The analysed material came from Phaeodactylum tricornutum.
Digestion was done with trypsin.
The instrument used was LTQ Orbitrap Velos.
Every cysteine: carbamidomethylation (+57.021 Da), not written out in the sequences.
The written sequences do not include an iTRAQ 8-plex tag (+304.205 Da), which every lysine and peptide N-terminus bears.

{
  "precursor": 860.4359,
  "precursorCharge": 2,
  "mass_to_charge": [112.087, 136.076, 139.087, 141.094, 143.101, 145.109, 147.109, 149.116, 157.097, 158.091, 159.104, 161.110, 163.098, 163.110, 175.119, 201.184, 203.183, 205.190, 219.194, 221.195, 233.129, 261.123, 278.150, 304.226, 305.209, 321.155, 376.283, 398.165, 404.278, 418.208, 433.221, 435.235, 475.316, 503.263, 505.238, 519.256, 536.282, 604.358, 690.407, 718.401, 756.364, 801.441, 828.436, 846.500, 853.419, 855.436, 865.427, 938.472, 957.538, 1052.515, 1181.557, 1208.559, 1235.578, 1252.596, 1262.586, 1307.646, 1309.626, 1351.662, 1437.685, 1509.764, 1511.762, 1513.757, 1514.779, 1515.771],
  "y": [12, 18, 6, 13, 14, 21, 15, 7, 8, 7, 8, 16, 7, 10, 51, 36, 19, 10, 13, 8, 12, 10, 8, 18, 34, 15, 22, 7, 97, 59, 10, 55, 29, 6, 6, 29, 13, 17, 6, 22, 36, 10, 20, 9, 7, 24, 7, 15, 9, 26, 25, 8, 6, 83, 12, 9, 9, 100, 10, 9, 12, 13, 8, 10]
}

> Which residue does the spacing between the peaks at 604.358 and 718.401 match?
Difference 114.043, in line with asparagine (N) (residue mass 114.043).

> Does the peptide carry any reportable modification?
Yes. Mods: oxidation on M5.

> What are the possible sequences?
#1 VAENM[+15.9949]VGYTPYR (confidence 99%)

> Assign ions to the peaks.
175.119 -> y1, 435.235 -> y3, 536.282 -> y4, 756.364 -> y6, 855.436 -> y7, 404.278 -> b1, 475.316 -> b2, 604.358 -> b3, 718.401 -> b4, 865.427 -> b5, 158.091 -> y1-NH3, 321.155 -> y2-NH3, 418.208 -> y3-NH3, 519.256 -> y4-NH3, 938.472 -> y8-CH4SO, 1052.515 -> y9-CH4SO, 1181.557 -> y10-CH4SO, 1252.596 -> y11-CH4SO, 801.441 -> b5-CH4SO, 376.283 -> a1, 690.407 -> a4, 828.436 -> parent-CH4SO(2+), 112.087 -> Imm-R-NH3, 136.076 -> Imm-Y, 305.209 -> tag ion

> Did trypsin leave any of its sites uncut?
No.

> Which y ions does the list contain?
y1, y3, y4, y6 and y7.